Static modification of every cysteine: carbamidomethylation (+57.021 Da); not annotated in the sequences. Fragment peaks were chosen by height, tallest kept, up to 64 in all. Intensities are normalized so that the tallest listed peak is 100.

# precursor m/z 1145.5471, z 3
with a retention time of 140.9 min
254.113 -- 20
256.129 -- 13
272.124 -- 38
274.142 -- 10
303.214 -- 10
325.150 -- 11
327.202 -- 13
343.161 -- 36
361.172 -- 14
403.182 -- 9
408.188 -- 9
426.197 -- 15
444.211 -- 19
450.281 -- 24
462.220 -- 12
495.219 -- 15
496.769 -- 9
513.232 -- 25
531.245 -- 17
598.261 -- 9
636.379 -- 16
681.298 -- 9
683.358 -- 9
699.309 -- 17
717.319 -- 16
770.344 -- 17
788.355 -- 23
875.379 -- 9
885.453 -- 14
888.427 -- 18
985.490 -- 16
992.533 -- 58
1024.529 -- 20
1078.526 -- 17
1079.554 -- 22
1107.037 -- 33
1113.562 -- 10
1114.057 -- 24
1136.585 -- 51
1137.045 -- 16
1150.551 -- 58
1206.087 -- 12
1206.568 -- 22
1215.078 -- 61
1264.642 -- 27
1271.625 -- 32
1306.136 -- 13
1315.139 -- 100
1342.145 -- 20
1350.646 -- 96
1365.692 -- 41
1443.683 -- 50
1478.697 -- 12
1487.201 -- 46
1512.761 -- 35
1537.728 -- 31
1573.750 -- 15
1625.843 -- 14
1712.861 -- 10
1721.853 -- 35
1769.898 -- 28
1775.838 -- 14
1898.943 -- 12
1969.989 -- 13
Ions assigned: y25++ = 1315.139, y26++ = 1350.646, y23++ = 1215.078, y8 = 992.533, y22++ = 1150.551, y10 = 1136.585, y27++ = 1443.683, y28++ = 1487.201, y12 = 1365.692, b3-H2O = 272.124, b4-H2O = 343.161, y13 = 1512.761, y21++ = 1107.037, y24++ = 1271.625, y29++ = 1537.728, y16 = 1769.898, y11 = 1264.642, y3 = 450.281, b8-H2O = 788.355, y9 = 1079.554, y23-NH3++ = 1206.568, y26-NH3++ = 1342.145, b5-H2O = 444.211, y20++ = 1078.526, b6-H2O = 531.245, y18++ = 985.490, y5 = 636.379, b7-H2O = 717.319, y14 = 1625.843, b4 = 361.172, y16++ = 885.453, y25-H2O++ = 1306.136, y18 = 1969.989, int TTA-H2O = 256.129, y17 = 1898.943, y28-NH3++ = 1478.697, b5 = 462.220, int TTA = 274.142, y15 = 1712.861, y2 = 303.214, y12++ = 683.358, y8++ = 496.769, b9-H2O = 875.379
Hits:
1. STTATSWASLESGGEAEGSLFTQGSPMQSVFKR 99%
Chemical formula: C147H228N40O53S
Monoisotopic mass: 3433.6096 Da
Cleavages seen: 24 of 32
Measured neutral mass: 3433.619 Da

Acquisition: Enzyme: trypsin. The instrument used was Q Exactive.